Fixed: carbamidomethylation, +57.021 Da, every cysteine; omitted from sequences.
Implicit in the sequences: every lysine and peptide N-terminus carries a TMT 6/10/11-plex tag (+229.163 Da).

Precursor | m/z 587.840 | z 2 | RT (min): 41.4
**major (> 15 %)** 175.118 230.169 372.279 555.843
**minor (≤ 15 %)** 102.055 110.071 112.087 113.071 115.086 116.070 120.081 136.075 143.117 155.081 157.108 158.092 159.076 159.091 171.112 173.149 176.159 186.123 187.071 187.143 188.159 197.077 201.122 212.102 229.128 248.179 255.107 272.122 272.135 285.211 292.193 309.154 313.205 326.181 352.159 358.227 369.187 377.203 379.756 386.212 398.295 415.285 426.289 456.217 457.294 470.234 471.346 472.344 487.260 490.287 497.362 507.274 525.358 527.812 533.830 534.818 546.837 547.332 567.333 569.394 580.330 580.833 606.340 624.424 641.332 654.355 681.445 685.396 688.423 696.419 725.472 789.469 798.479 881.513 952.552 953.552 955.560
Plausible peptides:
  M(+15.99)IVVTPNR (prob. 98%)
Modified residues: oxidation on M1
Formula: C48[13C]4H92N13[15N]O14S
Calculated mass: 1173.6743 Da
Backbone bonds with an ion: 5 of 7
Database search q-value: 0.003
Order not fixed by the main ion series: P6-N7
Peak annotations: precursor-CH4SO++ 555.843 | cleaved tag 230.169 | y1 175.118 | b3-CH4SO 525.358 | y3-NH3 369.187 | b4-CH4SO 624.424 | b5-CH4SO 725.472 | y4-NH3 470.234 | b2-CH4SO 426.289 | y7 798.479 | y3 386.212 | y6 685.396 | y1-NH3 158.092 | y2-NH3 272.135 | imm. R-NH3 112.087 | b1 377.203 | b4 688.423 | y4 487.260 | y1-H2O 157.108 | b2 490.287 | b5 789.469

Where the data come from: This one is from Mus musculus. Sample conditions: material: CD4+ T cell blasts; extract: streptavidin affinity purification; mixed: p110δ-AviTag vs control pull-down, unstimulated vs TCR-stimulated. The protease used was trypsin. Mass spectrometer: Q Exactive Plus. Fragmentation method: HCD.